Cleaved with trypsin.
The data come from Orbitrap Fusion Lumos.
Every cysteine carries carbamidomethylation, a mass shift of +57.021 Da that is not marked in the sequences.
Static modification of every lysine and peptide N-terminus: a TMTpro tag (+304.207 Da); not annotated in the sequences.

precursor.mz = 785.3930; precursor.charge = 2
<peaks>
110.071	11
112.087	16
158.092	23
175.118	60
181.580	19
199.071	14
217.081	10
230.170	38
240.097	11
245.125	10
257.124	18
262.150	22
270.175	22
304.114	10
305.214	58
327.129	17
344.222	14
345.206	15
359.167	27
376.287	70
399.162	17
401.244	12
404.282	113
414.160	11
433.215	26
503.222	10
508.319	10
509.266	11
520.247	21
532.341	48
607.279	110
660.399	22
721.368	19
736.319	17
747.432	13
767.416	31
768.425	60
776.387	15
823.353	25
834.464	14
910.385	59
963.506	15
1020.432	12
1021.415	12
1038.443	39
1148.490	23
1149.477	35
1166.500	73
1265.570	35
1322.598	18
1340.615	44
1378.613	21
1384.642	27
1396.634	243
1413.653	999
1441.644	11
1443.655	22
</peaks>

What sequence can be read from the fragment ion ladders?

The precursor ion (m/z 785.3930, charge 2+) has a neutral mass of 1568.771 Da.

y ladder (C-terminus first), start = water + proton (19.018):
y1 175.118: +156.100 = R
y2 262.150: +87.032 = S
y4 433.215: +171.065 = tentatively G + N, order unknown
y5 520.247: +87.032 = S
y6 607.279: +87.032 = S
y7 736.319: +129.040 = E
y8 823.353: +87.034 = S
y9 910.385: +87.032 = S
y10 1038.443: +128.058 = Q
y11 1166.500: +128.057 = Q
Taking the last y ion from MH+ leaves 403.28 = V with the terminal +304.21

b ladder as read from the N-terminus, with a proton (1.007) as the base:
b1 404.282: +403.275 = V with the terminal +304.21
b2 532.341: +128.059 = Q
b3 660.399: +128.058 = Q
b4 747.432: +87.033 = S
b5 834.464: +87.032 = S
b6 963.506: +129.042 = E

Partial sequence: VQQSSESS<171.065>SR.

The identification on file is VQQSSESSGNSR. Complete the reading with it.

The gap of 171.065 is GN, calculated 171.064.
Calculated mass 1568.772 Da; observed 1568.771 Da.

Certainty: 0.99
Marked peaks: 175.12 = y1, 262.15 = y2, 433.22 = y4, 520.25 = y5, 607.28 = y6, 736.32 = y7, 823.35 = y8, 910.39 = y9, 1038.44 = y10, 1166.50 = y11, 404.28 = b1, 532.34 = b2, 660.40 = b3, 747.43 = b4, 834.46 = b5, 963.51 = b6, 158.09 = y1-NH3, 245.13 = y2-NH3, 359.17 = y3-NH3, 503.22 = y5-NH3, 1020.43 = y10-H2O, 1021.42 = y10-NH3, 1148.49 = y11-H2O, 1149.48 = y11-NH3, 376.29 = a1, 776.39 = precursor-H2O++, 304.11 = int SSE, 112.09 = Imm-R-NH3, 305.21 = cleaved tag